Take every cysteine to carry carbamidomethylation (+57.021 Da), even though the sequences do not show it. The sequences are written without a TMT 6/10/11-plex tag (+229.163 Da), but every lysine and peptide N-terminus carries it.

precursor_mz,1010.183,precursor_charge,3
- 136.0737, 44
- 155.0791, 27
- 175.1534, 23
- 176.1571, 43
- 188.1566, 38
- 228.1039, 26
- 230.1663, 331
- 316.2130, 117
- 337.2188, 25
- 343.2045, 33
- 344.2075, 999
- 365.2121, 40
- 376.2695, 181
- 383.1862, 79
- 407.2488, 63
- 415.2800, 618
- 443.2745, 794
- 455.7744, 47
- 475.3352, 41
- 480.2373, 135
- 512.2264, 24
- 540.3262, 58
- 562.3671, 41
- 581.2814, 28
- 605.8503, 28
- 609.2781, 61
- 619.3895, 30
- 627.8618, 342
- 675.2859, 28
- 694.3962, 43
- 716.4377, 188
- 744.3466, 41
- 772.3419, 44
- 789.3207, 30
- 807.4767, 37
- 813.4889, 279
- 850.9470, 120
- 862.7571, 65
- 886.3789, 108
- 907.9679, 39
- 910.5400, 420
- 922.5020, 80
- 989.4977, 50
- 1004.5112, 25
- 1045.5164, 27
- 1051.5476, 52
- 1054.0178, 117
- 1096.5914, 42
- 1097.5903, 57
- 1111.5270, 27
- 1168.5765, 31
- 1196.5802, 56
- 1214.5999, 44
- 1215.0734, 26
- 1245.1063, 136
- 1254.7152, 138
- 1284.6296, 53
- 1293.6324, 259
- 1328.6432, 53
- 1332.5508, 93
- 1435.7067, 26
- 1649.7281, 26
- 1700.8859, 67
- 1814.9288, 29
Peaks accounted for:
y1 376.2695
y2 475.3352
y3 562.3671
y4 619.3895
y5 716.4377
y6 813.4889
y6^2+ 407.2488
y7 910.5400
y7^2+ 455.7744
y10 1254.7152
y10^2+ 627.8618
y14 1700.8859
y14^2+ 850.9470
y15 1814.9288
y15^2+ 907.9679
y16^2+ 989.4977
y17^2+ 1054.0178
y18^2+ 1111.5270
y20^2+ 1196.5802
y21^2+ 1245.1063
y22^2+ 1293.6324
y22^3+ 862.7571
b1 344.2075
b2 443.2745
b3 540.3262
b5 694.3962
b6 807.4767
b7 922.5020
b8 1051.5476
b9 1214.5999
b10 1328.6432
y22-18^2+ 1284.6296
a1 316.2130
a2 415.2800
precursor-17^3+ 1004.5112
int(PG) 155.0791
int(PPGL) 365.2121
int(PGLD) 383.1862
int(PPGLD) 480.2373
int(PGLDE) 512.2264
int(PPGLDE) 609.2781
int(PGLDEY) 675.2859
Y immonium 136.0737
whole tag 230.1663
Leading candidate: NVPPGLDEYNPFSDSRTPPPGSVK
Posterior probability: 0.99
PTMs: only the fixed ones
Monoisotopic mass: 3027.5707 Da
Cleavages seen: 18 of 23
Protein's organism: Mus musculus
Measured neutral mass: 3027.527 Da
Residues whose order the peaks leave open: P11-D14, S15-T17

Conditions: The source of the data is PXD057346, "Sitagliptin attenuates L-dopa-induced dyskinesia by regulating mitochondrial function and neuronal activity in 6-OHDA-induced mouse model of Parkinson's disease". Material from Mus musculus was analysed. Sample conditions: run type: fraction series; material: striatum; mixed conditions: vehicle + L-dopa and sitagliptin + L-dopa; fraction: fraction 03. Proteins were proteolysed with trypsin. Acquisition details: instrument Orbitrap Exploris 240, fragmentation HCD.